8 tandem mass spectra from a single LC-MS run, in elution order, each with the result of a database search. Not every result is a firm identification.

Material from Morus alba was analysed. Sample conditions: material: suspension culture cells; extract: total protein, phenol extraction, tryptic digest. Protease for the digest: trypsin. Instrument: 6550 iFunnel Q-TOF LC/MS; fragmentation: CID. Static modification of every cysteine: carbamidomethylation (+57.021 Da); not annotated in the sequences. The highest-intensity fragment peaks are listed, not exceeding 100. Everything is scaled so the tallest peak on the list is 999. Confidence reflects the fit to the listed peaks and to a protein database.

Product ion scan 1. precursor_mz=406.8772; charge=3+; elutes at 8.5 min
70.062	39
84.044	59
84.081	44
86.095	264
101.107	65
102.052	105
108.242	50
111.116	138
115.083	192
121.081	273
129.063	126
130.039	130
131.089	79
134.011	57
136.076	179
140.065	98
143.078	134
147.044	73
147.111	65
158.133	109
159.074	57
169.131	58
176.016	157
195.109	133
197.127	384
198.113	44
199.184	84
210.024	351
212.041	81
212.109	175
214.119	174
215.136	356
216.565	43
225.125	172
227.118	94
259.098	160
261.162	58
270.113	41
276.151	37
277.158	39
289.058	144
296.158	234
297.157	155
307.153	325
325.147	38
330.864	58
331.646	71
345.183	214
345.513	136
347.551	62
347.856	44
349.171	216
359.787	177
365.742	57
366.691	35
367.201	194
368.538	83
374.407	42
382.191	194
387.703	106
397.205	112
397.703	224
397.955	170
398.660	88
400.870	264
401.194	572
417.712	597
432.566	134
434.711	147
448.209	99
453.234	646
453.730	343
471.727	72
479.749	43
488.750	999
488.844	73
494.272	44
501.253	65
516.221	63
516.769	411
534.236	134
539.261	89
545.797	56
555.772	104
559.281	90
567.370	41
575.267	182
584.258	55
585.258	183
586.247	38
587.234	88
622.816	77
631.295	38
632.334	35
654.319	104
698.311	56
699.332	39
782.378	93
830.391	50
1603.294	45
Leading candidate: EIAAATKEEEK
Match confidence: 98%
Not ruled out: none
Modifications: none | Matched intensity: 36% | Precursor neutral mass: 1217.610 Da
Explained peaks:
| m/z | ion |
|---|---|
| 84.04 | immonium E-H2O |
| 84.08 | immonium K-NH3 |
| 86.10 | immonium L/I |
| 101.11 | immonium K |
| 102.05 | a1 |
| 147.11 | y1 |
| 215.14 | a2 |
| 225.13 | b2-H2O |
| 276.15 | y2 |
| 296.16 | b3-H2O |
| 367.20 | b4-H2O |
| 382.19 | y6++ |
| 400.87 | p-H2O+++ |
| 401.19 | p-NH3+++ |
| 417.71 | y7++ |
| 453.23 | y8++ |
| 479.75 | y9-H2O++ |
| 488.75 | y9++ |
| 516.22 | y4-H2O |
| 534.24 | y4 |

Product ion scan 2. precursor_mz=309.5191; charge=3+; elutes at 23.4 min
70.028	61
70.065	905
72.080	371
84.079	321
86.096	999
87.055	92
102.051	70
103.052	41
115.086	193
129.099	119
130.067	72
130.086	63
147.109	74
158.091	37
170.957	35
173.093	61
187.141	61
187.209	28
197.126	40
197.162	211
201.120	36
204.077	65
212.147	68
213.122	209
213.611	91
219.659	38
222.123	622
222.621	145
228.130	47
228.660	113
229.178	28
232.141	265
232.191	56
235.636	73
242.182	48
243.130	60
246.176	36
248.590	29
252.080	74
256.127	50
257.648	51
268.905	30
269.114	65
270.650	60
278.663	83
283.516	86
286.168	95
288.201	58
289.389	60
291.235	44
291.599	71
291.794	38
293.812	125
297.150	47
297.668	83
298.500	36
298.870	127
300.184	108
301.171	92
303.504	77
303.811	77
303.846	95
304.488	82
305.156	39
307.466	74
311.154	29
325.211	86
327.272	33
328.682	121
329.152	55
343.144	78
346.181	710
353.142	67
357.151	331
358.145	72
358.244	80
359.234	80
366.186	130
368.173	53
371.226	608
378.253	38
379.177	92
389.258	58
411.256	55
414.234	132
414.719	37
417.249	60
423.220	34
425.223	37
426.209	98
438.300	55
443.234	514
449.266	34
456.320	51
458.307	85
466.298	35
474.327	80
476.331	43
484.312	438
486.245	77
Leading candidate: KIEIPNGR
Match confidence: 95%
Not ruled out: none
Modifications: none | Matched intensity: 49% | Precursor neutral mass: 925.535 Da
Explained peaks:
| m/z | ion |
|---|---|
| 70.07 | immonium P |
| 84.08 | immonium K-NH3 |
| 86.10 | immonium L/I |
| 87.06 | immonium N |
| 158.09 | y1-NH3 |
| 213.61 | y4-NH3++ |
| 222.12 | y4++ |
| 232.14 | y2 |
| 242.18 | b2 |
| 278.66 | y5++ |
| 303.85 | p-NH3+++ |
| 329.15 | y3-NH3 |
| 346.18 | y3 |
| 371.23 | b3 |
| 425.22 | y4-H2O |
| 426.21 | y4-NH3 |
| 443.23 | y4 |
| 456.32 | a4 |
| 466.30 | b4-H2O |
| 484.31 | b4 |

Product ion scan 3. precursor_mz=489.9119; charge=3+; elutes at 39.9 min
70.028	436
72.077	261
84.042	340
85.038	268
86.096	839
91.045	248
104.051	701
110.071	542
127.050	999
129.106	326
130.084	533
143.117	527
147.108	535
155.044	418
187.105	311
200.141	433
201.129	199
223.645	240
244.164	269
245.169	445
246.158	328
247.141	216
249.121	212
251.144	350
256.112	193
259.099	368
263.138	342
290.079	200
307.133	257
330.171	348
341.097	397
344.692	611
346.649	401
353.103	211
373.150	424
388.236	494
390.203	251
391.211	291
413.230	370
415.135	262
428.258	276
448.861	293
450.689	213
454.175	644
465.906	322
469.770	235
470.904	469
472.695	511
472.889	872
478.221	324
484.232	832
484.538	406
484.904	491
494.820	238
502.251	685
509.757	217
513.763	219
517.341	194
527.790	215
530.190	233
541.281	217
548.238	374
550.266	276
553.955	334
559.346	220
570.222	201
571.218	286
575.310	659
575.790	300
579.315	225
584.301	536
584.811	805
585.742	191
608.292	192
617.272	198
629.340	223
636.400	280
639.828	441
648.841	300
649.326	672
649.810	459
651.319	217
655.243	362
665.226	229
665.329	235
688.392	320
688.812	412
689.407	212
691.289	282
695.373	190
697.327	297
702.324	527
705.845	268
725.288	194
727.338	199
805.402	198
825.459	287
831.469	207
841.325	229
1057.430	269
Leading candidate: GNENDLHIESLAR
Match confidence: 99%
Not ruled out: none
Modifications: none | Matched intensity: 22% | Precursor neutral mass: 1466.714 Da
Explained peaks:
| m/z | ion |
|---|---|
| 86.10 | immonium L/I |
| 110.07 | immonium H |
| 155.04 | b2-NH3 |
| 246.16 | y2 |
| 413.23 | y7++ |
| 428.26 | y4-H2O |
| 469.77 | y8++ |
| 470.90 | y12+++ |
| 484.23 | p-NH3+++ |
| 530.19 | b5 |
| 575.31 | y5 |
| 575.79 | y10-NH3++ |
| 584.30 | y10++ |
| 639.83 | y11-H2O++ |
| 648.84 | y11++ |
| 688.39 | y6 |
| 697.33 | y12-NH3++ |
| 705.85 | y12++ |
| 825.46 | y7 |

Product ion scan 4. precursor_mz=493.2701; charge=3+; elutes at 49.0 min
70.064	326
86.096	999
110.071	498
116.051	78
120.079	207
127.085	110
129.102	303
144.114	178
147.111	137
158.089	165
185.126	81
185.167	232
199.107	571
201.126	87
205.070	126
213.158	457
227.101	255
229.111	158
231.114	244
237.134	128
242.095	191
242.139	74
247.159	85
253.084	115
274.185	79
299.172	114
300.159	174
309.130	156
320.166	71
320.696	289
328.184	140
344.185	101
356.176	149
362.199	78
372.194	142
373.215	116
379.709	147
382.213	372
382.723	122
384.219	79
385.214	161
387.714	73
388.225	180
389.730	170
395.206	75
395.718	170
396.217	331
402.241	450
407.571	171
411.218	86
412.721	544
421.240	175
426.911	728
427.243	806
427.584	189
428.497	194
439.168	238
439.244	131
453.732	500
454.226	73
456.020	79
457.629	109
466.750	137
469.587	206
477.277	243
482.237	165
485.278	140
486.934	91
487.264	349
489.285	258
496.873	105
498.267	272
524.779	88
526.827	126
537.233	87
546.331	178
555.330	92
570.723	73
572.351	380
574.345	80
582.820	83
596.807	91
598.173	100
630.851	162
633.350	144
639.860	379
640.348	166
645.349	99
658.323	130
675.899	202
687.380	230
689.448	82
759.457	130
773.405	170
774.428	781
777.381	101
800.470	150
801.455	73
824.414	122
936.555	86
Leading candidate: [-17.0265]-QFGPIKHDGIQVR
Match confidence: 95%
Not ruled out: none
Modifications: cyclisation to pyroglutamate on the N-terminus | Matched intensity: 30% | Precursor neutral mass: 1476.788 Da
Explained peaks:
| m/z | ion |
|---|---|
| 70.06 | immonium P |
| 86.10 | immonium L/I |
| 110.07 | immonium H |
| 120.08 | immonium F |
| 231.11 | a2 |
| 274.19 | y2 |
| 299.17 | int. GIQ |
| 385.21 | y3-NH3 |
| 388.23 | y10+++ |
| 396.22 | b7++ |
| 402.24 | y3 |
| 412.72 | y7++ |
| 453.73 | b8++ |
| 482.24 | b9++ |
| 487.26 | p-H2O+++ |
| 555.33 | y5-NH3 |
| 572.35 | y5 |
| 687.38 | y6 |
| 773.41 | b7-H2O |

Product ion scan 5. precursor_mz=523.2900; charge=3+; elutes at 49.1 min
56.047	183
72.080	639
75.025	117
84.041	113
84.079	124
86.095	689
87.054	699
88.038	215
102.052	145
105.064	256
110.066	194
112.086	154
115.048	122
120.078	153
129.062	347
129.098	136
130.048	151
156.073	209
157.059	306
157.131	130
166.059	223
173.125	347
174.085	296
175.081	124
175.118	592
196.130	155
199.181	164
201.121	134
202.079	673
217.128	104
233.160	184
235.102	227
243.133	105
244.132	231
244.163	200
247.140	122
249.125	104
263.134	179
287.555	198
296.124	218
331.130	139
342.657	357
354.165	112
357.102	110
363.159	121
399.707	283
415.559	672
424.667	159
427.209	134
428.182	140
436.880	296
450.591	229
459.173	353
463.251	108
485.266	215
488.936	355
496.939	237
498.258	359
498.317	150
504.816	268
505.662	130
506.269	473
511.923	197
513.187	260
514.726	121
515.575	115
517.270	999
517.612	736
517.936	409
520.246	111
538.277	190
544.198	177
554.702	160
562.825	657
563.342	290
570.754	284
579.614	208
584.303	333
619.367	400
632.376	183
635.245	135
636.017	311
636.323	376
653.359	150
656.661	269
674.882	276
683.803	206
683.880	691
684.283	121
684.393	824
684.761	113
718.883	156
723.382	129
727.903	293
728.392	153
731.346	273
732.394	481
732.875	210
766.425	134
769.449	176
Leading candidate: NSELELLHESLKR
Match confidence: 75%
Not ruled out: none of these [25%]
Precursor neutral mass: 1566.848 Da
Explained peaks:
| m/z | ion |
|---|---|
| 86.10 | immonium L/I |
| 87.05 | a1 |
| 112.09 | immonium R-NH3 |
| 174.09 | a2 |
| 175.12 | y1 |
| 202.08 | b2 |
| 331.13 | b3 |
| 517.61 | p-NH3+++ |
| 562.83 | y9++ |
| 619.37 | y10++ |
| 632.38 | y5 |
| 674.88 | y11-H2O++ |
| 683.88 | y11++ |
| 718.88 | y12-NH3++ |

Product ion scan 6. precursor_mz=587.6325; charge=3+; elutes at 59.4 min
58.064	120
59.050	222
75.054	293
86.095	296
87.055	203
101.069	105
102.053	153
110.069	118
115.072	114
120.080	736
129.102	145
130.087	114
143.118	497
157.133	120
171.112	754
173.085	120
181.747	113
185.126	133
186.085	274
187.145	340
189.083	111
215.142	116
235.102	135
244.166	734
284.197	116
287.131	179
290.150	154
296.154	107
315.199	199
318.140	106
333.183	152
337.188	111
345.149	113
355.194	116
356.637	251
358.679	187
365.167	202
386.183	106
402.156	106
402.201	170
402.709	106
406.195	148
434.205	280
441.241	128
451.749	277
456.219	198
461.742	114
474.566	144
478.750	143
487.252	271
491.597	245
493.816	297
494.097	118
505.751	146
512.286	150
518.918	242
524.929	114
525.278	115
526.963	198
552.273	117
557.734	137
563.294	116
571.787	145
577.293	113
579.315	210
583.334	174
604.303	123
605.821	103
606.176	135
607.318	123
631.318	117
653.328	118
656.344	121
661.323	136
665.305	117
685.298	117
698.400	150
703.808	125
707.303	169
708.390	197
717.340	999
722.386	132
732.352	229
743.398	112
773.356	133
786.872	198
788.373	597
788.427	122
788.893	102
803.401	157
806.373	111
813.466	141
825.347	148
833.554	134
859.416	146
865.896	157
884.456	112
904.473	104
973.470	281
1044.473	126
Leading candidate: GIFSQAIANAAGSEEAPK
Match confidence: 90%
Not ruled out: none
Modifications: none | Matched intensity: 36% | Precursor neutral mass: 1759.876 Da
Explained peaks:
| m/z | ion |
|---|---|
| 86.10 | immonium L/I |
| 87.06 | immonium N |
| 101.07 | immonium Q |
| 102.05 | immonium E |
| 120.08 | immonium F |
| 129.10 | y1-H2O |
| 130.09 | y1-NH3 |
| 143.12 | a2 |
| 171.11 | b2 |
| 244.17 | y2 |
| 287.13 | int. SQA |
| 315.20 | y3 |
| 386.18 | y8-NH3++ |
| 604.30 | b6 |
| 717.34 | y7 |
| 786.87 | y16-H2O++ |
| 788.37 | y8 |
| 788.43 | b8 |
| 859.42 | y9 |
| 884.46 | b9-H2O |
| 973.47 | y10 |

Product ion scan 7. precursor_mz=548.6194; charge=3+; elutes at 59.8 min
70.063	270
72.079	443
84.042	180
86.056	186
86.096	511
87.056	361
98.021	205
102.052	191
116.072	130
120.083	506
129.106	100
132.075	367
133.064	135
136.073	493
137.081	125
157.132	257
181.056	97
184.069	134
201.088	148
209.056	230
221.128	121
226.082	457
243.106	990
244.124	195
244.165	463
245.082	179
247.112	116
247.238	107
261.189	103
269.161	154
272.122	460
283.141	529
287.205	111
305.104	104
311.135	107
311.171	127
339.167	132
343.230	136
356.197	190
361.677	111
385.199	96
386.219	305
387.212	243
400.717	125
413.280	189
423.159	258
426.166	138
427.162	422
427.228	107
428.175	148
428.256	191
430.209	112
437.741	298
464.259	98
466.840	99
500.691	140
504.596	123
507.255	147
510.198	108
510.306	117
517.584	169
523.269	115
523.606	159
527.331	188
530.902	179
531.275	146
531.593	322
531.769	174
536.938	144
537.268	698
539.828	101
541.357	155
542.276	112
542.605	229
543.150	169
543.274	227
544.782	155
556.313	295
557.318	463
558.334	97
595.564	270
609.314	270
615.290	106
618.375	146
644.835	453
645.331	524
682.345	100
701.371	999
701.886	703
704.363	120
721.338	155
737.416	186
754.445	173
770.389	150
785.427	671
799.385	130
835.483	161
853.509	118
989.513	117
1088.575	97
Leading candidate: NQLAEVDELEDKLK
Match confidence: 90%
Not ruled out: none
Modifications: none | Matched intensity: 25% | Precursor neutral mass: 1642.836 Da
Explained peaks:
| m/z | ion |
|---|---|
| 72.08 | immonium V |
| 86.10 | immonium L/I |
| 87.06 | a1 |
| 226.08 | b2-NH3 |
| 243.11 | b2 |
| 339.17 | b3-NH3 |
| 356.20 | b3 |
| 427.23 | b4 |
| 437.74 | y7++ |
| 609.31 | y10++ |
| 644.84 | y11++ |
| 645.33 | y11++ isotope |
| 701.37 | y12++ |
| 989.51 | y8 |
| 1088.58 | y9 |

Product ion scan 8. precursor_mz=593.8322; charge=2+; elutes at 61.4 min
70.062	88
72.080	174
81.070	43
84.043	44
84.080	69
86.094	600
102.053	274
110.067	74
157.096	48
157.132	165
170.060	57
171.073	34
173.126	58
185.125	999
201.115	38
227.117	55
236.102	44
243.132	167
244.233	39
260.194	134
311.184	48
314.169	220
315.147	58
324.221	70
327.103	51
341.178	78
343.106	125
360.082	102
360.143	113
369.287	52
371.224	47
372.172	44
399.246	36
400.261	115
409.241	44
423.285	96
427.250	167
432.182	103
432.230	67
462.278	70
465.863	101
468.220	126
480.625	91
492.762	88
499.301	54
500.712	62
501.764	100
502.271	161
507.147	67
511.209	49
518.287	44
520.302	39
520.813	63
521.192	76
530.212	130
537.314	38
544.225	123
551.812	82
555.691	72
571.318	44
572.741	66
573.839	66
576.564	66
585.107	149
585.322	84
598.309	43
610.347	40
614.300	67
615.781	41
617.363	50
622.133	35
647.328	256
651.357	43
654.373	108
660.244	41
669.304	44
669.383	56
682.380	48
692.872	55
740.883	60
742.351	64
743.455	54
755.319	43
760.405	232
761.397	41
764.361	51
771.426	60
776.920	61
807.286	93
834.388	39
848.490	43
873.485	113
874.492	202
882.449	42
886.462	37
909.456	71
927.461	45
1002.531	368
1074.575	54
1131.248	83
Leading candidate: LAELLEEELK
Match confidence: 99%
Not ruled out: none
Modifications: none | Matched intensity: 44% | Precursor neutral mass: 1185.650 Da
Explained peaks:
| m/z | ion |
|---|---|
| 84.04 | immonium E-H2O |
| 84.08 | immonium K-NH3 |
| 86.09 | immonium L/I |
| 102.05 | immonium E |
| 157.13 | a2 |
| 185.13 | b2 |
| 260.19 | y2 |
| 314.17 | b3 |
| 371.22 | y3-H2O |
| 372.17 | int. LEE |
| 409.24 | b4-H2O |
| 427.25 | b4 |
| 492.76 | y8-H2O++ |
| 501.76 | y8++ |
| 518.29 | y4 |
| 585.32 | p-NH3++ |
| 647.33 | y5 |
| 651.36 | b6-H2O |
| 669.38 | b6 |
| 760.41 | y6 |
| 873.49 | y7 |
| 909.46 | b8-H2O |
| 927.46 | b8 |
| 1002.53 | y8 |